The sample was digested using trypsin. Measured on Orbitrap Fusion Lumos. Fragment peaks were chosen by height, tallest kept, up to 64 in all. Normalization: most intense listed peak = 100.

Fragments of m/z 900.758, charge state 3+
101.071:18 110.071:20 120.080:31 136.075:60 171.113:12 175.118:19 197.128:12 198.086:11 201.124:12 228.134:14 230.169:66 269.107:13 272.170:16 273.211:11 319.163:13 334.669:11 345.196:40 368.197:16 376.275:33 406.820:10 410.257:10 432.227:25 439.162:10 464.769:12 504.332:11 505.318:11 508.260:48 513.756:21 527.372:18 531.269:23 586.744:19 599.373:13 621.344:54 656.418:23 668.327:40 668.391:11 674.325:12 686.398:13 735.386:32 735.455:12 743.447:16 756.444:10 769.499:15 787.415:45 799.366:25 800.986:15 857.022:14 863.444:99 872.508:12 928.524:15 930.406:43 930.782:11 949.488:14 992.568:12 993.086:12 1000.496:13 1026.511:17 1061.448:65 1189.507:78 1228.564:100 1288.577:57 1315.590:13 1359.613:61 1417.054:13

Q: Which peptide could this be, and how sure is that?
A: (tmt)-N(deam)YINQYSDIAVQMMMHMQPR - high

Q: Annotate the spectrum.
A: 1228.564 b_8; 863.444 b_5; 1189.507 y_9; 230.169 tag ion; 1061.448 y_8; 1359.613 y_11; 136.075 Imm-Y; 1288.577 y_10; 621.344 b_3; 508.260 b_2; 930.406 y_7; 345.196 b_1; 668.327 y_5; 735.386 b_4; 799.366 y_6; 531.269 y_4; 110.071 Imm-H; 175.118 y_1; 586.744 y_9-NH3²⁺; 101.071 Imm-Q; 1026.511 b_6; 272.170 y_2; 228.134 internal IN; 269.107 internal MH; 171.113 internal AV; 334.669 y_5²⁺

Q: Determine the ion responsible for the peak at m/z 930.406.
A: The annotation at m/z 930.406 is y_7, which stands for the last 7 residues (MMHMQPR), charge 1+.

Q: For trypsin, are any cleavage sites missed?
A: There are none.

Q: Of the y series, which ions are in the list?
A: y1, y2, y4, y5, y6, y7, y8, y9, y10 and y11.

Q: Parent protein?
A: Prosaposin (PSAP, A0ABI7YHN0), residues 290 to 309.